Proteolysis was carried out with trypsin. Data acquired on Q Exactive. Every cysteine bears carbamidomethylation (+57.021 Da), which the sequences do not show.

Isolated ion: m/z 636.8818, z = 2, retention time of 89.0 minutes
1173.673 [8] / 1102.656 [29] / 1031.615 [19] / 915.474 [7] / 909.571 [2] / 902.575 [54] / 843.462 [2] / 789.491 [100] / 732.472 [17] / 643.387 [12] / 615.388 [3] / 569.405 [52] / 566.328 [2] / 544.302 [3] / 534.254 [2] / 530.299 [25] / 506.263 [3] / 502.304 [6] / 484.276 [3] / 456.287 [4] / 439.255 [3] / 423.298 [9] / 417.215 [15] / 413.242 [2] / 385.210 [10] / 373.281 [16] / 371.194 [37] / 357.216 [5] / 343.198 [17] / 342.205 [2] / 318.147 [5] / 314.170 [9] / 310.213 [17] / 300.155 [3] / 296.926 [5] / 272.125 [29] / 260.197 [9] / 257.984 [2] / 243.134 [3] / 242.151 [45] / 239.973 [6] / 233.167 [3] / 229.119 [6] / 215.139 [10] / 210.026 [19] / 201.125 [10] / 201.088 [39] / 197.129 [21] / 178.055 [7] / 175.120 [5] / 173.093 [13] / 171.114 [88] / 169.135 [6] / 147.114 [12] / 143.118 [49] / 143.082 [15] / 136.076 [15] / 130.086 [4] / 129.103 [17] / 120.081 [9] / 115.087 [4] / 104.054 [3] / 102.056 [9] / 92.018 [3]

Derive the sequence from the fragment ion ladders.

For precursor m/z 636.8818 and charge 2+: neutral mass 1271.749 Da.

Reading from the C-terminal end, the y series starts at water plus a proton (19.018):
y1 147.114: +128.096 = K
y2 260.197: +113.083 = L/I
y3 373.281: +113.084 = L/I
y5 569.405: +196.124 = a mass that would fit P + V
y6 732.472: +163.067 = Y
y7 789.491: +57.019 = G
y8 902.575: +113.084 = L/I
y9 1031.615: +129.040 = E
y10 1102.656: +71.041 = A
Last y -> MH+ (whole peptide): 170.10 = a mass that would fit A + V, or G + L/I

Reading from the N-terminal end, the b series starts at a proton (1.007):
b2 171.114: +170.107 = a mass that would fit A + V, or G + L/I
b3 242.151: +71.037 = A
b4 371.194: +129.043 = E
b5 484.276: +113.082 = L/I

Together the steps give <gap 170.107>AELGY<gap 196.124>LLK, with each open stretch written as its mass. L = Leu or Ile.

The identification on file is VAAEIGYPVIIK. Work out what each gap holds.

The gap of 170.107 is VA, calculated 170.106.
The gap of 196.124 is PV, calculated 196.121.
Total: 1271.749 Da calculated, 1271.749 Da from the precursor.

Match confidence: 0.99
Identified fragments:
102.056 imm. E
115.087 int. AA-CO
129.103 y1-H2O
130.086 y1-NH3
136.076 imm. Y
143.082 int. AA
143.118 a2
147.114 y1
169.135 int. PV-CO
171.114 b2
173.093 int. AE-CO
197.129 int. PV
201.088 int. AE
215.139 int. EI-CO
242.151 b3
243.134 int. EI
260.197 y2
272.125 int. AAE
300.155 int. EIG
310.213 int. PVI
314.170 int. AEI
318.147 int. GYP
343.198 a4
371.194 b4
373.281 y3
385.210 int. AAEI
417.215 int. GYPV
423.298 int. PVII
456.287 a5
484.276 b5
569.405 y5
732.472 y6
789.491 y7
902.575 y8
1031.615 y9
1102.656 y10